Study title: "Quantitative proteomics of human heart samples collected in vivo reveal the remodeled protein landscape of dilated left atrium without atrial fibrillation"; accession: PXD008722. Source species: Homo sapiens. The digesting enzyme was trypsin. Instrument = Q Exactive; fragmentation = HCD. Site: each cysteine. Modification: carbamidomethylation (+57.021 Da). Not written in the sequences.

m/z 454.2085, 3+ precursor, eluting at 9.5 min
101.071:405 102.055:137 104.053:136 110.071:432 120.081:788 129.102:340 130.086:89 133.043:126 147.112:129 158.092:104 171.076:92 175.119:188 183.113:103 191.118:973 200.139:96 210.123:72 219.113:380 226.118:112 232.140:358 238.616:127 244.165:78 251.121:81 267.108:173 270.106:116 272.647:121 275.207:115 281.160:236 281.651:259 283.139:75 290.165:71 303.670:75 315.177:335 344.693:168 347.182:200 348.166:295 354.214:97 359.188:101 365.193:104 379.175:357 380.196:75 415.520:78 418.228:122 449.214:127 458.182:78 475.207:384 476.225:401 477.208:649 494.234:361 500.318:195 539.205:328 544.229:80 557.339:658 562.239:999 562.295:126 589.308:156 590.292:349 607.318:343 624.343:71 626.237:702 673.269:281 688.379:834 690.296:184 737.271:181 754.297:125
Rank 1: QVHEIQSCM[Oxidation]GR
Probability: 0.99
Could also be: none close
Modifications: oxidation on M9; Chemical formula: C53H89N19O19S2; Precursor mass error: +1.0 ppm; Explained intensity: 56%; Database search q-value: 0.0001; Protein: Golgi SNAP receptor complex member 2 (GOSR2, O14653); Order not shown by the fragments: Q1-H3
Annotated peaks:
101.071 a1
102.055 immonium E
104.053 immonium M
110.071 immonium H
133.043 immonium C(cam)
158.092 y1-NH3
175.119 y1
200.139 a2
210.123 b2-H2O
232.140 y2
238.616 b4-H2O++
267.108 int HE
270.106 y4++
315.177 y3-CH4SO
347.182 b3-H2O
348.166 b3-NH3
359.188 b6-H2O++
365.193 b3
379.175 y3
475.207 y4-CH4SO
476.225 b4-H2O
477.208 b4-NH3
494.234 b4
539.205 y4
562.239 y5-CH4SO
589.308 b5-H2O
590.292 b5-NH3
607.318 b5
626.237 y5
690.296 y6-CH4SO
737.271 y6-NH3
754.297 y6